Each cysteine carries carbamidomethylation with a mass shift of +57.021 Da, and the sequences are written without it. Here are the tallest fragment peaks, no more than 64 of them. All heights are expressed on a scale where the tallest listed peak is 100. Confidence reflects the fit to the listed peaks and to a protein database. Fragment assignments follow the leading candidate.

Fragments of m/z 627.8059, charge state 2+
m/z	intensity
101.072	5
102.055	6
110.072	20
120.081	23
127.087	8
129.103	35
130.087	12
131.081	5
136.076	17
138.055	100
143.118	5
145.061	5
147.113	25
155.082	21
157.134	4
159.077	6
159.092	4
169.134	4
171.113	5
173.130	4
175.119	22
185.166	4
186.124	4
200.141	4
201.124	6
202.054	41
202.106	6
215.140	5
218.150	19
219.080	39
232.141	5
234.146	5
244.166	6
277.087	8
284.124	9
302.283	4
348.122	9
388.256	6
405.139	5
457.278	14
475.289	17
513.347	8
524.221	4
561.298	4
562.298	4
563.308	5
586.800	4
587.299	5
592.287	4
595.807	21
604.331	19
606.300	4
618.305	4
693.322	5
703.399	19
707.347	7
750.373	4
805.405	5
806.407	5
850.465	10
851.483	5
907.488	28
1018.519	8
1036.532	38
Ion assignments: 219.08: b2+, 1036.53: y10+, 129.10: y1-H2O+, 907.49: y9+, 147.11: y1+, 120.08: imm. F, 595.81: p-CH4SO++, 155.08: b2-CH4SO+, 604.33: y6+, 218.15: y2+, 703.40: y7+, 475.29: y5+, 457.28: y5-H2O+, 130.09: y1-NH3+, 850.47: y8+, 348.12: b3+, 284.12: b3-CH4SO+, 1018.52: y10-H2O+, 201.12: y2-NH3+, 102.06: imm. E, 388.26: y4+, 587.30: y6-NH3+, 200.14: y2-H2O+, 592.29: y11++
Peptide candidates:
1. AM[Oxidation]EGFVESGLAK (confidence 0.99)
PTMs: oxidation on M2; Formula: C54H87N13O19S; Calculated monoisotopic mass: 1253.5962 Da; Mass error: +0.8 ppm; Cleavages seen: 10 of 11; Species: Ectocarpus siliculosus; Order not shown by the fragments: G9-L10

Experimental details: Material from Ectocarpus siliculosus was analysed. Digested with trypsin. Note that the data were acquired on Q Exactive HF-X with HCD fragmentation.